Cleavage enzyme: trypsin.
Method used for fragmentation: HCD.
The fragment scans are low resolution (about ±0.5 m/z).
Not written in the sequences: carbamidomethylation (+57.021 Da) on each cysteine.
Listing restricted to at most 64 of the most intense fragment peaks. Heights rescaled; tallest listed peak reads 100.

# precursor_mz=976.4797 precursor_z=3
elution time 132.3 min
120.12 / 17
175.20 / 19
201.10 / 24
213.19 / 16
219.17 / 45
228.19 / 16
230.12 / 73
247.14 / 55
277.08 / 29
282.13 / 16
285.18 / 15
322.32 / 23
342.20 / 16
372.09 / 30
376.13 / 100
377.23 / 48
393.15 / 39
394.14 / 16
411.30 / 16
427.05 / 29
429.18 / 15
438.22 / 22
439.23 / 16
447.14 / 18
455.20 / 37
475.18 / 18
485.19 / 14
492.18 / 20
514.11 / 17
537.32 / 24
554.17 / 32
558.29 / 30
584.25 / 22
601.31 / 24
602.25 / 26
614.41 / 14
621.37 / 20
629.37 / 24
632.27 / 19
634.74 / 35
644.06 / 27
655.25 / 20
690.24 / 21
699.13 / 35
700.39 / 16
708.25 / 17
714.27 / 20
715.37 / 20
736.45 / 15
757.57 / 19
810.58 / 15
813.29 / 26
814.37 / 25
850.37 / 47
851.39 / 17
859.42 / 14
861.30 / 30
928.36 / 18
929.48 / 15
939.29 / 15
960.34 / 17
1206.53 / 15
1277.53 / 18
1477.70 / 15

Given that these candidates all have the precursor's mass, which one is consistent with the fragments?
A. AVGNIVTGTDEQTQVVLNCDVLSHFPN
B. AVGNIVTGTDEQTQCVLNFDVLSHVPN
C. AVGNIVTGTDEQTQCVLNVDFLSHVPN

A - AVGNIVTGTDEQTQVVLNCDVLSHFPN.

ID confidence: 0.99
Identified fragments:
| m/z | ion |
|---|---|
| 120.12 | immonium F |
| 228.19 | b3 or b5 2+ |
| 230.12 | y2 |
| 342.20 | b4 |
| 438.22 | b5-NH3 |
| 455.20 | b5 |
| 514.11 | y4 |
| 537.32 | b6-NH3 |
| 554.17 | b6 |
| 601.31 | y5 |
| 634.74 | b13-H2O 2+ |
| 644.06 | b13 2+ |
| 655.25 | b7 |
| 699.13 | b14-H2O 2+ |
| 708.25 | b14 2+ or y12 2+ |
| 714.27 | y6 |
| 757.57 | y13 2+ or b15 2+ |
| 813.29 | y7 or b9 |
| 928.36 | y8 or b10 |